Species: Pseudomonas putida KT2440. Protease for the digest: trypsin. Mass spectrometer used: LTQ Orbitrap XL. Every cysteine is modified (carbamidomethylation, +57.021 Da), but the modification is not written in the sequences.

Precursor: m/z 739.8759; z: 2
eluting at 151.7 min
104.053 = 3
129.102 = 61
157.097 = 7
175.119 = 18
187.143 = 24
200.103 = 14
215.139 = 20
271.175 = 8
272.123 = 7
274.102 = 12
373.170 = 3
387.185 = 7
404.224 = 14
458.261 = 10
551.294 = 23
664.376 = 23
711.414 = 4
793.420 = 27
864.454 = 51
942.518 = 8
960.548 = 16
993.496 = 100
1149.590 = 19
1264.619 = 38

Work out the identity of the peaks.
993.496 y8 | 129.102 internal GV-CO | 864.454 y7 | 1264.619 y11 | 793.420 y6 | 187.143 a2 | 664.376 y5 | 551.294 y4 | 215.139 b2 | 1149.590 y10 | 175.119 y1 | 404.224 y3 | 274.102 internal TDG | 387.185 b4 | 272.123 internal DGV | 157.097 internal GV | 373.170 internal TDGV

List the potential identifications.
LTDGVEAELFTQR (0.99)

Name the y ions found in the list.
y1, y3, y4, y5, y6, y7, y8, y10 and y11.

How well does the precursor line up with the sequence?
The error is -2.7 ppm, given a calculated m/z of 739.8779.

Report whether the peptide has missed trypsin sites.
None.